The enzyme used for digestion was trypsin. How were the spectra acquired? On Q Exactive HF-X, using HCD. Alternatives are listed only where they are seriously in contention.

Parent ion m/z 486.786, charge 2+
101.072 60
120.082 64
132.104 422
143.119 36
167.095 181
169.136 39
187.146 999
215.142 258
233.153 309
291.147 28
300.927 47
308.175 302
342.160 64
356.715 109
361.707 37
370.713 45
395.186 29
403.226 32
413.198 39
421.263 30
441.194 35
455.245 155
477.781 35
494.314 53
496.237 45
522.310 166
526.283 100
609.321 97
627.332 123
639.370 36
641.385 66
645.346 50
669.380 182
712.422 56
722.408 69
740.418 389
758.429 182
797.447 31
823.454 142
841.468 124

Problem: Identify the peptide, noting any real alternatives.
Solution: TLLH[Carbamidomethyl]FATL (confidence 0.90)

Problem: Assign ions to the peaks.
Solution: 120.082 = immonium F | 132.104 = y1 | 187.146 = a2 | 215.142 = b2 | 233.153 = y2 | 308.175 = internal-LH[Carbamidomethyl] | 342.160 = internal-H[Carbamidomethyl]F | 361.707 = b6-H2O^2+ | 370.713 = b6^2+ | 413.198 = internal-H[Carbamidomethyl]FA | 421.263 = internal-LLH[Carbamidomethyl] | 455.245 = internal-LH[Carbamidomethyl]F | 477.781 = parent-H2O^2+ | 494.314 = a4 | 522.310 = b4 | 526.283 = internal-LH[Carbamidomethyl]FA | 627.332 = y5-H2O | 641.385 = a5 | 645.346 = y5 | 669.380 = b5 | 712.422 = a6 | 722.408 = b6-H2O | 740.418 = b6 | 758.429 = y6 | 823.454 = b7-H2O | 841.468 = b7